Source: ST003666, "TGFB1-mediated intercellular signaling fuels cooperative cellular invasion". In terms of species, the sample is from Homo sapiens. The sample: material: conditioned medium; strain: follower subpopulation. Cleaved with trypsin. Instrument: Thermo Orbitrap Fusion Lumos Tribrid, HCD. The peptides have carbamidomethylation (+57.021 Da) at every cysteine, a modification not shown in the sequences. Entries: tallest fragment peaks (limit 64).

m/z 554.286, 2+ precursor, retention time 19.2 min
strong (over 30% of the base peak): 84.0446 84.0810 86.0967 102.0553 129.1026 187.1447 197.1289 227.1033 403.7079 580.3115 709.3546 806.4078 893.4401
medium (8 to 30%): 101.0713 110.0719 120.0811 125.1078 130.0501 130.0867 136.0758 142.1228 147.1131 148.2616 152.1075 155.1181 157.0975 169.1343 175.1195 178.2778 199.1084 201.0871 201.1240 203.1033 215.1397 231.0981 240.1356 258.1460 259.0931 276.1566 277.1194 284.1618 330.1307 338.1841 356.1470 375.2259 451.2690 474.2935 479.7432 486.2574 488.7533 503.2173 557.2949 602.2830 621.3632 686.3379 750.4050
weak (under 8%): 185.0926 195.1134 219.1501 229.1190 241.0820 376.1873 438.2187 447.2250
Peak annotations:
ion	m/z
y1+	175.1195
y2+	338.1841
y3+	451.2690
y4+	580.3115
y5+	709.3546
y6+	806.4078
y6++	403.7079
y7+	893.4401
y7++	447.2250
b2+	215.1397
y7-H2O++	438.2187
b2-H2O+	197.1289
b3-H2O+	284.1618
a2+	187.1447
internal PEE	356.1470
imm(E-H2O)	84.0446
imm(L/I)	86.0967
imm(E)	102.0553
imm(Y)	136.0758
Proposed sequence: LTSPEELYR
Match confidence: 0.99
Calculated mass: 1106.5608 Da; Matched intensity: 48%; Backbone bonds with an ion: 7 of 8; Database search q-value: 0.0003; Source protein: Activator of 90 kDa heat shock protein ATPase homolog 1 (AHSA1, O95433); Organism: Homo sapiens; Order not fixed by the main ion series: L1-T2